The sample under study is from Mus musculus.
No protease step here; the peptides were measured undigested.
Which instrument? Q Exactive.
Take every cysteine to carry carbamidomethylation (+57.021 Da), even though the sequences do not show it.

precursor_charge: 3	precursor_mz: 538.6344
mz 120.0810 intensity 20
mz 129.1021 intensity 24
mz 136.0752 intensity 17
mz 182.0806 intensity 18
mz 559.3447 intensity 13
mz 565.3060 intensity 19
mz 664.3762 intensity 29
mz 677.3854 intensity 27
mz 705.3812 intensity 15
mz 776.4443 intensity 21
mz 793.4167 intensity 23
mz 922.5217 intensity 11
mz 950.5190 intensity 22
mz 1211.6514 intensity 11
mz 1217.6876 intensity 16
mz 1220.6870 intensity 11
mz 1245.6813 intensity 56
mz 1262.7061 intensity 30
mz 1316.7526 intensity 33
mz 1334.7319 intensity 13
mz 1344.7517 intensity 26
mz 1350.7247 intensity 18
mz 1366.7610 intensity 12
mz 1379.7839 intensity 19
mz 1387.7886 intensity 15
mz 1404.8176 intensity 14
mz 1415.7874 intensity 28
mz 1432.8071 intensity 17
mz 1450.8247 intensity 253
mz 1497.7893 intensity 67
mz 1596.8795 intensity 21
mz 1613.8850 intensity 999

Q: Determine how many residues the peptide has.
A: Peptide length = 13 residues.

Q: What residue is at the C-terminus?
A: Tyrosine, written Y.

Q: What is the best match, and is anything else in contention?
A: VFRRYVEVGRVAY
Probability: 0.99

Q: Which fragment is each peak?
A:
m/z 182.0806: y1
m/z 565.3060: y5
m/z 664.3762: y6
m/z 793.4167: y7
m/z 1211.6514: y10
m/z 559.3447: b4
m/z 950.5190: b7
m/z 1262.7061: b10
m/z 1432.8071: b12
m/z 1350.7247: y11-NH3
m/z 1497.7893: y12-NH3
m/z 705.3812: b5-NH3
m/z 1245.6813: b10-NH3
m/z 1344.7517: b11-NH3
m/z 1415.7874: b12-NH3
m/z 922.5217: a7
m/z 1404.8176: a12
m/z 1613.8850: p
m/z 120.0810: Imm-F
m/z 136.0752: Imm-Y

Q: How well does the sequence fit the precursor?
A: The m/z should be 538.6352 in theory, so the error is -1.5 ppm.

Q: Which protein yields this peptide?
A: Large ribosomal subunit protein eL14 (Rpl14, Q9CR57), residues 2 to 14; it is shared, with other genes numbering 1.

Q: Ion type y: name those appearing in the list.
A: y1, y5, y6, y7 and y10.

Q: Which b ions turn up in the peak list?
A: b4, b7, b10 and b12.